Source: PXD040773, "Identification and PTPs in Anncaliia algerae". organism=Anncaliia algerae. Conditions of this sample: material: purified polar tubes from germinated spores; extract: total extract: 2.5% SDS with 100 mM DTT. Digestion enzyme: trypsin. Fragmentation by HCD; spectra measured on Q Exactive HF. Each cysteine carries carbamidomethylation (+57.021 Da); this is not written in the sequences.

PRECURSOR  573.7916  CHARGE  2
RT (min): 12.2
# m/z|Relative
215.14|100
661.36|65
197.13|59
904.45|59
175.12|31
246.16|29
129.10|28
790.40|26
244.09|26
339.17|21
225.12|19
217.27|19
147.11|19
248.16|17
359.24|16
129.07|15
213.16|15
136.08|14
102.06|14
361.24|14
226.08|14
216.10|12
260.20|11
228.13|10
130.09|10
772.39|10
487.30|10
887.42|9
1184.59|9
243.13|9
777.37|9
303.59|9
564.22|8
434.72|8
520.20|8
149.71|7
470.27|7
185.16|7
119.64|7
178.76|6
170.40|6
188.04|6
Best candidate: EINESSQLAR
Assignment confidence: confident
Modifications: none; Molecular formula: C46H79N15O19; Error: +0.9 ppm; Bond coverage: 7 of 9; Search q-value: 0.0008; From protein: Uncharacterized protein (H312_00648, A0A059F4F6); Protein's organism: Anncaliia algerae; Neutral mass: 1145.569 Da
What each peak is: a_1 102.06, y_1 175.12, a_2 215.14, internal SQ 216.10, b_2-H2O 225.12, internal NE-H2O 226.08, internal IN 228.13, b_2 243.13, internal NE 244.09, y_2 246.16, b_3-H2O 339.17, y_3 359.24, y_4-NH3 470.27, y_4 487.30, y_6 661.36, y_7-H2O 772.39, y_7 790.40, y_8-NH3 887.42, y_8 904.45